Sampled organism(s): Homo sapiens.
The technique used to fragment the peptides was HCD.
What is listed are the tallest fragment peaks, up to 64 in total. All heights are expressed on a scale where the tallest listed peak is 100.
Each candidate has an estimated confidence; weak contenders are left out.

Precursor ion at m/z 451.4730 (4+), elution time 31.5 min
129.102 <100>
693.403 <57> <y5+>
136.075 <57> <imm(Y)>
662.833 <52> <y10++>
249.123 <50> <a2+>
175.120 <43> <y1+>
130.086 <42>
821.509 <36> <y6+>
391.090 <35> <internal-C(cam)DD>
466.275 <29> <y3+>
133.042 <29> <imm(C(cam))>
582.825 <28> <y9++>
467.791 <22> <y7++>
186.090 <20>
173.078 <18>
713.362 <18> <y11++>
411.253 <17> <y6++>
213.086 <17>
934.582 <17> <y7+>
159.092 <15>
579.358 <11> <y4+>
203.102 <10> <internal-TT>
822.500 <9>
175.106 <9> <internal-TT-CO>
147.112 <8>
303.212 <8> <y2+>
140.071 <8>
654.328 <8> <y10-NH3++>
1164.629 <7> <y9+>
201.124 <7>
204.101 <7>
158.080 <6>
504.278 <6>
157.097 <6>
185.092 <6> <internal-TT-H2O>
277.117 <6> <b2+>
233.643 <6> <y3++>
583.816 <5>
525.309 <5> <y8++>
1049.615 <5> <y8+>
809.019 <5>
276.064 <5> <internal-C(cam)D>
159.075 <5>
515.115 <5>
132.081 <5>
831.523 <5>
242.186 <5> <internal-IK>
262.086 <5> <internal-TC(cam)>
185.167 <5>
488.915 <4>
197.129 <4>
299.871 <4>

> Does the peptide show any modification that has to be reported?
Yes, as follows: carbamidomethylation on C5.

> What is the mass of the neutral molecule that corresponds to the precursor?
M = (m/z − 1.00728) × 4 = 1801.863 Da.

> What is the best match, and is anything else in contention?
* FETTC(cam)DDIKNIYKR [firm]

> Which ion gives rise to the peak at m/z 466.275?
Ion y3+ is the peak at m/z 466.275: the last 3 residues (YKR), charge 1+.

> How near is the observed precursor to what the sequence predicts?
The calculated m/z equals 451.4740; accordingly, the error equals -2.2 ppm.

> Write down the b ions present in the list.
b2.

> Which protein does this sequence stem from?
Rab GDP dissociation inhibitor beta (GDI2, P50395), residues 410 to 423.